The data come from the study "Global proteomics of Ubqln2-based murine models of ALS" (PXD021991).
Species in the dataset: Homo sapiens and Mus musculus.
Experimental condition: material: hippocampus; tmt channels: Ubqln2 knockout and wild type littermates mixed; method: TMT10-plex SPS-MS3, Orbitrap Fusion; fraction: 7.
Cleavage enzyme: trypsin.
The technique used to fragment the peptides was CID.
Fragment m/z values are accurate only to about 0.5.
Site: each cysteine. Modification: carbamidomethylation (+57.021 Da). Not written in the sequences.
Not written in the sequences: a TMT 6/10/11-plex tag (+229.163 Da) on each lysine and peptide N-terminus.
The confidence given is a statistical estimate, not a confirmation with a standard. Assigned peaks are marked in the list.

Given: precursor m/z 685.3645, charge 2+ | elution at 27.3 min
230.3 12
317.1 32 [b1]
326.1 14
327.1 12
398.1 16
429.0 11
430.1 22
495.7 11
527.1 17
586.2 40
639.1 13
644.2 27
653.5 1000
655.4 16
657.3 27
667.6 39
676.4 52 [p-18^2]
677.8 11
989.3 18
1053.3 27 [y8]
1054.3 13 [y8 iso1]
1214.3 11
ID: SPGGSTM(ox)MK
ID confidence: doubtful
Not ruled out: SPGGSTMM(ox)K [doubtful]
Too few site-determining ions to place the modification firmly.
Measured neutral mass: 1368.714 Da